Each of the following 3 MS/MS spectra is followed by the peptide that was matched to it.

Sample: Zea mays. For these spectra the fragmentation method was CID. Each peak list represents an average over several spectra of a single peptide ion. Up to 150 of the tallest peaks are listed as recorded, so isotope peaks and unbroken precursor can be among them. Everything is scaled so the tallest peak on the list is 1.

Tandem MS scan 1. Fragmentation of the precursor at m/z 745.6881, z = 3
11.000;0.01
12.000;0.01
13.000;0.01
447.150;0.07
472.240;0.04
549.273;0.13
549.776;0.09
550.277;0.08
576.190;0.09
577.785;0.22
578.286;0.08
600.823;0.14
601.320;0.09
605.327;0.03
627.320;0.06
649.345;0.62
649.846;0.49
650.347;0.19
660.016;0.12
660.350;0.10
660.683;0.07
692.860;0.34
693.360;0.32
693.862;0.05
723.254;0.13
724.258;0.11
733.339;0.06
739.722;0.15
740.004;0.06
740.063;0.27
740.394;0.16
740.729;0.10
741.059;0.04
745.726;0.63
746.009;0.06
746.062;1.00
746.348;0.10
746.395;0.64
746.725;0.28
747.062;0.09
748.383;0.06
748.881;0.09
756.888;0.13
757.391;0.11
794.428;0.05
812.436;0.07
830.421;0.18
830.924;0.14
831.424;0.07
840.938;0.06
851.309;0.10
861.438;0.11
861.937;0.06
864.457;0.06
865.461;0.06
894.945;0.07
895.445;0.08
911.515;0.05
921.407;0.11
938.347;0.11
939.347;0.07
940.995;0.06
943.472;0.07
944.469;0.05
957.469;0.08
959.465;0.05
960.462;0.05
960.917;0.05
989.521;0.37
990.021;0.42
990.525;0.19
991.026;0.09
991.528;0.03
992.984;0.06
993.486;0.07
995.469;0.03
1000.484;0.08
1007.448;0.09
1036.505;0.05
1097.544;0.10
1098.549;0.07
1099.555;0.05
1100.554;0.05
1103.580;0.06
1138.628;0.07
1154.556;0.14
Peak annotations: y8 at 864.457, y11 +PAA at 1103.580, y12^2 +P at 600.823, y13^2 +P at 649.345, y14^2 +S at 692.860, y15^2 +Q at 756.888, y16^2 +F at 830.421, y17^2 +E at 894.945, y18^2 +E at 959.465, b4 at 447.150, b5 +E at 576.190, b6 +F at 723.254, b7 +Q at 851.309, b8 +S at 938.347, y15-17^2 at 748.383, parent-17^3 at 740.004, y12^2 13C at 601.320, y13^2 13C at 649.846, y13^2 13C2 at 650.347, y14^2 13C at 693.360, y14^2 13C2 at 693.862, b6 13C at 724.258, y15-17^2 13C at 748.881, y15^2 13C at 757.391, y16^2 13C at 830.924, y16^2 13C2 at 831.424, y8 13C at 865.461, y17^2 13C at 895.445, b8 13C at 939.347
Putative peptide: DMAEEFQSPPPAAPAHSLSPR
Conf.: highly likely, 90%
Mods: none
Theoretical neutral mass: 2234.0426 Da

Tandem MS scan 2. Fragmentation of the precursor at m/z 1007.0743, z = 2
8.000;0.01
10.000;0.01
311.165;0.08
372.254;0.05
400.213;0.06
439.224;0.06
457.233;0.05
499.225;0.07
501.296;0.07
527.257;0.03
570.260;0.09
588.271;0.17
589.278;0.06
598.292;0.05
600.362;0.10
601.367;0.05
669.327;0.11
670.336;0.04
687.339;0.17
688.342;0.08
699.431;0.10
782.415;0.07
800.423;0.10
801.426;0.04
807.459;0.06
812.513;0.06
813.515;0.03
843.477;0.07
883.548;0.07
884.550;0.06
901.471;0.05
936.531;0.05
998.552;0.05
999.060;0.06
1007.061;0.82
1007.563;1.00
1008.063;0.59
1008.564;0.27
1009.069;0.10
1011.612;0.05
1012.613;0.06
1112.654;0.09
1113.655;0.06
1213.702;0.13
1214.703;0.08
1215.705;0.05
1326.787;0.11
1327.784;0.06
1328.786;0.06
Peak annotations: y3 +KPK at 372.254, y4 +E at 501.296, y5 +V at 600.362, y6 +V at 699.431, y7 +I at 812.513, y8 +A at 883.548, y9 +Q at 1011.612, y10 +T at 1112.654, y11 +T at 1213.702, y12 +L at 1326.787, y15^2 +GMV at 807.459, b5 at 400.213, b6 +G at 457.233, b7 +M at 588.271, b8 +V at 687.339, b9 +L at 800.423, b10 +T at 901.471, b4-18 at 311.165, b6-18 at 439.224, b7-18 at 570.260, b8-18 at 669.327, b9-18 at 782.415, parent-17^2 at 998.552, parent^2 at 1007.061, b7 13C at 589.278, y5 13C at 601.367, b8-18 13C at 670.336, b8 13C at 688.342, b9 13C at 801.426, y7 13C at 813.515, y8 13C at 884.550, parent-17^2 13C at 999.060, parent^2 13C at 1007.563, parent^2 13C2 at 1008.063, parent^2 13C3 at 1008.564, y9 13C at 1012.613, y10 13C at 1113.655, y11 13C at 1214.703, y11 13C2 at 1215.705, y12 13C at 1327.784, y12 13C2 at 1328.786
Putative peptide: AASVAGMVLTTQAIVVEKPK
Conf.: almost certain, 99%
Mods: none
Theoretical neutral mass: 2012.1340 Da

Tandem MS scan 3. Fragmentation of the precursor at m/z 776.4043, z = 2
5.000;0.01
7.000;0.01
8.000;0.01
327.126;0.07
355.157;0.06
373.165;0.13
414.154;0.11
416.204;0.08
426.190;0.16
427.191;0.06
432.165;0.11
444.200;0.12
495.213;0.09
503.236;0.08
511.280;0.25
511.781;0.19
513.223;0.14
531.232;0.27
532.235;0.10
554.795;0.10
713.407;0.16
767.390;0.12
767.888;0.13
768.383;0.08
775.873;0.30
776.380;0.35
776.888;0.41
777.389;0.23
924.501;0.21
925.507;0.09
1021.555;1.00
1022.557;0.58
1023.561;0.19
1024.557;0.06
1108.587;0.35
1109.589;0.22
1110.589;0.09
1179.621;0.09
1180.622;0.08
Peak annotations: y7 at 713.407, y9 +PN at 924.501, y10 +P at 1021.555, y10^2 at 511.280, y11 +S at 1108.587, y11^2 at 554.795, y12 +A at 1179.621, b4 at 373.165, b5 +A at 444.200, b6 +S at 531.232, b4-18 at 355.157, b5-18 at 426.190, b6-18 at 513.223, a5 at 416.204, a6 at 503.236, parent-18^2 at 767.390, parent-17^2 at 767.888, b5-18 13C at 427.191, y10^2 13C at 511.781, b6 13C at 532.235, parent-17^2 13C at 768.383, y9 13C at 925.507, y10 13C at 1022.557, y10 13C2 at 1023.561, y10 13C3 at 1024.557, y11 13C at 1109.589, y11 13C2 at 1110.589, y12 13C at 1180.622
Putative peptide: AVDSASPPNPLTSAPK
Conf.: highly likely, 90%
Mods: none
Theoretical neutral mass: 1550.7940 Da